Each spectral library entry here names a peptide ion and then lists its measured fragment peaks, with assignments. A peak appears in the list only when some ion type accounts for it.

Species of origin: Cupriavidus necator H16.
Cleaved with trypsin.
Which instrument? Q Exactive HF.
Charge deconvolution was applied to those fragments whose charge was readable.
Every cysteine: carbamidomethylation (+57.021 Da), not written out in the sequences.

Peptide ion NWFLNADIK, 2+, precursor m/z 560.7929
120.081	45	imm. F
129.102	23	y1-H2O
130.086	14	y1-NH3
147.113	35	y1
159.092	77	imm. W
186.087	23	NA internal
228.135	8	LN internal
233.165	9	FL-CO internal
242.186	3	y2-H2O
260.197	42	y2
261.159	7	FL internal
273.135	100	a2
283.119	8	b2-H2O
284.102	8	b2-NH3
301.125	19	b2
306.161	5	WF-CO internal
334.153	3	WF internal
402.214	3	y7-NH3²⁺
414.200	16	LNAD internal
446.256	9	y4
448.197	11	b3
673.388	17	y6
820.456	44	y7
Posterior probability: 0.99

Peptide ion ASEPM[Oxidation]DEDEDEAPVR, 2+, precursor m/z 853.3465
102.056	100	imm. E
141.066	47	b2-H2O
175.119	59	y1
245.095	54	PM[Oxidation] internal
371.239	67	y3
571.319	27	y5
686.351	30	y6
815.398	40	y7
1059.444	35	y9
1174.482	65	y10
Posterior probability: 0.99